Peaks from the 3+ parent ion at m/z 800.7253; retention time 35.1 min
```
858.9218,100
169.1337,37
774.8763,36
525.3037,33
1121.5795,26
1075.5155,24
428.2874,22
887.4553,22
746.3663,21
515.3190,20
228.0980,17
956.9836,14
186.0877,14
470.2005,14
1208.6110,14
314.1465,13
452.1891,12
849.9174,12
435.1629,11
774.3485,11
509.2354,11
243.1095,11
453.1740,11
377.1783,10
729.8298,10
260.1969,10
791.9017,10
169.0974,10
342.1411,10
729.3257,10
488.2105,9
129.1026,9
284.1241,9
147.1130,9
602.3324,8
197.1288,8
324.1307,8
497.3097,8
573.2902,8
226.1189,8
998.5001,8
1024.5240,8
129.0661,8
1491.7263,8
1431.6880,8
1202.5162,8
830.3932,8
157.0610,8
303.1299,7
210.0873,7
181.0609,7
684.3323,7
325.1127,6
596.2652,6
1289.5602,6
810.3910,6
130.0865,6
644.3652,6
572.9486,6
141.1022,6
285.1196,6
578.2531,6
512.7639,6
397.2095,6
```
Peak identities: internal-AG at 129.07, y1-H2O+ at 129.10, y1-NH3+ at 130.09, internal-PA-CO at 141.10, y1+ at 147.11, b2-H2O+ at 157.06, internal-PA at 169.10, internal-PV-CO at 169.13, internal-GQ at 186.09, internal-PV at 197.13, internal-QP at 226.12, b3-H2O+ at 228.10, internal-GGQ at 243.11, y2+ at 260.20, internal-PGE at 284.12, b4-H2O+ at 285.12, b4+ at 303.13, internal-AGGQ at 314.15, b5-H2O+ at 342.14, y4+ at 428.29, b6-H2O+ at 470.20, b6+ at 488.21, y5-H2O+ at 497.31, internal-PAGPGE at 509.24, y9++ at 512.76, y5+ at 515.32, y6+ at 644.37, b8+ at 684.33, y14++ at 746.37, y15++ at 774.88, y16++ at 810.39, y17-H2O++ at 849.92, y17++ at 858.92, y8+ at 887.46, y19++ at 956.98, y9+ at 1024.52, y10+ at 1121.58, y11+ at 1208.61, y14+ at 1491.73
Best match: SSAGGQPVPAGPGESPHGWESPALK - 99%
Modified residues: none
Chemical formula: C105H158N30O35
Theoretical neutral mass: 2399.1506 Da
Protein's organism: Homo sapiens

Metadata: Sample origin: Homo sapiens. Precursor fragmentation: HCD.